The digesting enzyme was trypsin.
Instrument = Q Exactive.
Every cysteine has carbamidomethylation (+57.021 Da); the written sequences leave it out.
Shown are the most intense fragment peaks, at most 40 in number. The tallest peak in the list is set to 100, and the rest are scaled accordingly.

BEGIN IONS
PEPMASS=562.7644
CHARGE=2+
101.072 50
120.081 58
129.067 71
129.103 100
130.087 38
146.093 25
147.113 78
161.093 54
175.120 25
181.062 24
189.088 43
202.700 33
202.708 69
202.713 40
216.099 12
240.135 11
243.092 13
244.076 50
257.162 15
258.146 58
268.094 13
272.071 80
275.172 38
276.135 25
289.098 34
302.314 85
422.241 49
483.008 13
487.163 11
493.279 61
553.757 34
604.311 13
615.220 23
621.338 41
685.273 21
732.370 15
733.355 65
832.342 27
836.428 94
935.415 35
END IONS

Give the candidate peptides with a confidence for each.
QCSQQAFQK [near certain, 99%]

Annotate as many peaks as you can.
147.113 = y1 | 275.172 = y2 | 422.241 = y3 | 493.279 = y4 | 621.338 = y5 | 836.428 = y7 | 289.098 = b2 | 129.103 = y1-H2O | 130.087 = y1-NH3 | 257.162 = y2-H2O | 258.146 = y2-NH3 | 604.311 = y5-NH3 | 732.370 = y6-NH3 | 272.071 = b2-NH3 | 487.163 = b4-NH3 | 615.220 = b5-NH3 | 685.273 = b6-H2O | 832.342 = b7-H2O | 101.072 = a1 | 553.757 = precursor-H2O(2+) | 216.099 = internal-SQ | 276.135 = internal-FQ | 120.081 = F immonium